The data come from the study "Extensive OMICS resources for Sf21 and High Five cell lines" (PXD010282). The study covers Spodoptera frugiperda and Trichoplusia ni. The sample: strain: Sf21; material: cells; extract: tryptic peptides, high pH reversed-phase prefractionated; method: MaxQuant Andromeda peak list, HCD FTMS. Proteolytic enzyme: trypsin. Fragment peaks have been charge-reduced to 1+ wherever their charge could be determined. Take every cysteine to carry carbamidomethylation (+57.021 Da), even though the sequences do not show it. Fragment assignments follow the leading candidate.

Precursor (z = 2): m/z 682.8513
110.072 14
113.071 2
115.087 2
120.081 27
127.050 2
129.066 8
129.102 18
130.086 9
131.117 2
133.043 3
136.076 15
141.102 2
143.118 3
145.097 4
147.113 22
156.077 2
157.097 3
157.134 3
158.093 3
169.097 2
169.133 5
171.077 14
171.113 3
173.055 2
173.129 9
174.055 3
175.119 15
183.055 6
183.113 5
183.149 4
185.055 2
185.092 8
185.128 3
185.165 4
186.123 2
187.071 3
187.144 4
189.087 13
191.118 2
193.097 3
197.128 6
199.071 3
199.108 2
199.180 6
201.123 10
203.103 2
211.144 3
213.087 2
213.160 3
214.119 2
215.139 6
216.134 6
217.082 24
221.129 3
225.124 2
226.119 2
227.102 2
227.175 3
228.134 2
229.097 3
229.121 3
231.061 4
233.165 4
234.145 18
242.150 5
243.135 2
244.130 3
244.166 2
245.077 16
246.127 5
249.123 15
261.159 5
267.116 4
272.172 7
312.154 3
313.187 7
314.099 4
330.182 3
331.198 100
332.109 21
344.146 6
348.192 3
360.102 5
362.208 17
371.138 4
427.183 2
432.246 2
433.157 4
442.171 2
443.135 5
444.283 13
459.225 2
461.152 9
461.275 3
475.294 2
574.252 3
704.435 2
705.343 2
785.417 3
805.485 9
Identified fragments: immonium F (120.081) | y1-H2O (129.102) | y1-NH3 (130.086) | y1 (147.113) | internal-PS-CO (157.097) | internal-VT-CO (173.129) | internal-VT-H2O (183.113) | internal-IP-CO (183.149) | internal-PS (185.092) | a2 (189.087) | b2-H2O (199.071) | internal-LI-CO (199.180) | internal-VT (201.123) | internal-IP (211.144) | y2-H2O (216.134) | b2 (217.082) | internal-TF-CO (221.129) | internal-LI (227.175) | internal-DD (231.061) | internal-FL-CO (233.165) | y2 (234.145) | internal-DE (245.077) | internal-TF (249.123) | internal-FL (261.159) | y3-H2O (313.187) | b3-H2O (314.099) | internal-VTF-H2O (330.182) | y3 (331.198) | b3 (332.109) | internal-DEV (344.146) | internal-VTF (348.192) | internal-DDE (360.102) | internal-TFL (362.208) | a4 (433.157) | y4 (444.283) | b4 (461.152) | internal-VTFL (461.275) | internal-TFLI (475.294) | y6 (704.435) | y7 (805.485)
Candidate peptides:
1. TDDEVTFLIPSK: near certain
PTMs: none
Molecular formula: C61H97N13O22
Calculated mass: 1363.6871 Da
Error: +0.7 ppm
Explained intensity: 66%
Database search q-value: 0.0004
Peptide ends: one end was not made by the enzyme